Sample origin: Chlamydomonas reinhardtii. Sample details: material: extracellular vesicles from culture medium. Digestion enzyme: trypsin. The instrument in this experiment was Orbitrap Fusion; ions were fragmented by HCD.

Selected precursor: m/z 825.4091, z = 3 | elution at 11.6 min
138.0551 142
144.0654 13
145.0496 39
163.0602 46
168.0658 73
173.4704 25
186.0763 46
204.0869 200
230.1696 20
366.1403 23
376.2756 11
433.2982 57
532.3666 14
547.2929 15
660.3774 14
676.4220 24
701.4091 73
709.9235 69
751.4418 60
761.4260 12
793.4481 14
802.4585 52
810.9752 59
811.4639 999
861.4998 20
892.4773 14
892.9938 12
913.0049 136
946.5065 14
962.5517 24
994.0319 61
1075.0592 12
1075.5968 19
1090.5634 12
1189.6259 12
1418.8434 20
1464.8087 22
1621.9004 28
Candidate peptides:
1) (tmt)-N(HexNAc2Hex4)LTGQGSVGK(tmt) selected as M+1 | 90%
Monoisotopic mass: 2472.1995 Da; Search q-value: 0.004; Species: Chlamydomonas reinhardtii; Neutral mass: 2473.205 Da (M+1 peak)
Assignments: {"HexNAc fragment": 138.0551, "HexNAc fragment": 144.0654, "HexNAc-2H2O": 168.0658, "HexNAc-H2O": 186.0763, "HexNAc": 204.0869, "whole tag": 230.1696, "HexHexNAc": 366.1403, "y1": 376.2756, "y2": 433.2982, "y3": 532.3666, "y5": 676.4220, "Y0^2": 709.9235, "Y1^2": 811.4639, "y7": 861.4998, "Y2^2": 913.0049, "y8": 962.5517, "Y3^2": 994.0319, "Y4^2": 1075.0592, "Y0": 1418.8434}